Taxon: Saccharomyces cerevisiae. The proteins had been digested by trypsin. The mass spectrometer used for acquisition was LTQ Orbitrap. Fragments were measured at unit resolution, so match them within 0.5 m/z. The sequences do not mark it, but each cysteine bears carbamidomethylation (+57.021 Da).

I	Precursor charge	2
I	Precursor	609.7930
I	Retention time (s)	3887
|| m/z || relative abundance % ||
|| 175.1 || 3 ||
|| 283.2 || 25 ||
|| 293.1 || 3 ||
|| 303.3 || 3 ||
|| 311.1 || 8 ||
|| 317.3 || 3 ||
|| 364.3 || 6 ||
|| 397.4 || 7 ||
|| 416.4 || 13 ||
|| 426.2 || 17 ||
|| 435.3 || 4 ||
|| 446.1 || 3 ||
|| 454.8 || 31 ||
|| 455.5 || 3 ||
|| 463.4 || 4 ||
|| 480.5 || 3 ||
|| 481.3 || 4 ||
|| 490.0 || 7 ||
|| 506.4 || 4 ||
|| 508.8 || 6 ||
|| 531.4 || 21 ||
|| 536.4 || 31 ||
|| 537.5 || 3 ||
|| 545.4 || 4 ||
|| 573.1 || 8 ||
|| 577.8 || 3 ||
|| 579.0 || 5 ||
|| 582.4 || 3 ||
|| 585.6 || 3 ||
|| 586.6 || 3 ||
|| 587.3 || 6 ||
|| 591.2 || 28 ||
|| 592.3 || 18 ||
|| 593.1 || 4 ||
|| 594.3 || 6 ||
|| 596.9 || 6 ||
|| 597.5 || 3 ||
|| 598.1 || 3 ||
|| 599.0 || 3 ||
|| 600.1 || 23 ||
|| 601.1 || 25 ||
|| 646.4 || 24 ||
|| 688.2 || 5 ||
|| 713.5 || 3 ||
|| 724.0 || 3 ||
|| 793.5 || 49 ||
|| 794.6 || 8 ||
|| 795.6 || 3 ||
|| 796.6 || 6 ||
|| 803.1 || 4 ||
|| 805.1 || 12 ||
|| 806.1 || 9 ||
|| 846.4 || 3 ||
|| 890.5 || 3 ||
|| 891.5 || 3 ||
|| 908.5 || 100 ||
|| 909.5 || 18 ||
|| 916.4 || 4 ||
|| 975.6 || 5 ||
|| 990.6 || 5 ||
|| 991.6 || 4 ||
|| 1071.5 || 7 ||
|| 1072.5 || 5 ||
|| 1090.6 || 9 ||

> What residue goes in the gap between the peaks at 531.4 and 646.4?
Observed 115.0, residue mass 115.0, matched to aspartate (D).

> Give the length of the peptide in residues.
It contains 9 residues.

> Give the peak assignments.
175.1 [y1], 283.2 [a2], 293.1 [b2-H2O], 303.3 [y2], 311.1 [b2], 416.4 [y3], 426.2 [b3], 454.8 [y7^2], 531.4 [y4], 536.4 [y8^2], 601.1 [parent-H2O^2], 646.4 [y5], 688.2 [b5], 793.5 [y6], 794.6 [y6+i], 890.5 [y7-H2O], 891.5 [y7-NH3], 908.5 [y7], 909.5 [y7+i], 916.4 [b7], 1071.5 [y8], 1072.5 [y8+i]

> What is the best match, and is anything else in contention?
- FYDFDDIKR, near certain, 99%